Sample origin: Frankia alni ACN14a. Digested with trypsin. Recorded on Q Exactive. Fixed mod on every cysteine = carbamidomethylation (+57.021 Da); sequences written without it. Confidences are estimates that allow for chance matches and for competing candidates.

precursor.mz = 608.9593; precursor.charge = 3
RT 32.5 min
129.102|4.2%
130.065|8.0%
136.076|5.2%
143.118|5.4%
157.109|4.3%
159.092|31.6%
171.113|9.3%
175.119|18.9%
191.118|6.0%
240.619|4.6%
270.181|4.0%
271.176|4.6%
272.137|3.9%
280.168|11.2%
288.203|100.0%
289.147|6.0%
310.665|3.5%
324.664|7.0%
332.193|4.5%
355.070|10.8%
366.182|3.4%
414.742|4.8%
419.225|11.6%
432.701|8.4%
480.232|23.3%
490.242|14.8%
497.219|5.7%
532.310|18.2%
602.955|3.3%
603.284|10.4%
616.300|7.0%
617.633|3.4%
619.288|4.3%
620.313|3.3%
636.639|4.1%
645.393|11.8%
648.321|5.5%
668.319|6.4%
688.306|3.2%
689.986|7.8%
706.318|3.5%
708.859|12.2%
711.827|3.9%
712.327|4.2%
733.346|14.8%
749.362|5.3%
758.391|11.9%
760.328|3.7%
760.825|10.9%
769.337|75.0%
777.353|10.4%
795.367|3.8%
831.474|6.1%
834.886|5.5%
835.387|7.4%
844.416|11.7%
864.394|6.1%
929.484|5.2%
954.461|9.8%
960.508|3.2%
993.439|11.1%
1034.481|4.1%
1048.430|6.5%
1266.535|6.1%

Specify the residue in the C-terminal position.
Arginine, i.e. R.

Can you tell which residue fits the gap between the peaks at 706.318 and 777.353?
The interval measures 71.035 and matches alanine (A), residue mass 71.037.

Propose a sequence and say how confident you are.
RAFDESAWSTDRDLR (firm)

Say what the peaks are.
175.12 y1
288.20 y2
280.17 y4²⁺
668.32 y11²⁺
834.89 y14²⁺
490.24 b4
619.29 b5
706.32 b6
777.35 b7
1266.54 b11
711.83 b12²⁺
769.34 b13²⁺
157.11 y1-H2O
271.18 y2-NH3
688.31 b6-H2O
760.33 b7-NH3
760.83 b13-NH3²⁺
749.36 a7
602.96 prec-H2O³⁺
603.28 prec-NH3³⁺
272.14 int DR
159.09 W immonium
712.33 b12²⁺ iso1
835.39 y14²⁺ iso1

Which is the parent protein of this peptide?
Aldehyde dehydrogenase (FRAAL3552, Q0RJW5), residues 66 to 80.

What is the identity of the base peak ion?
The peak at m/z 288.203 is y2: the last 2 residues (LR), charge 1+.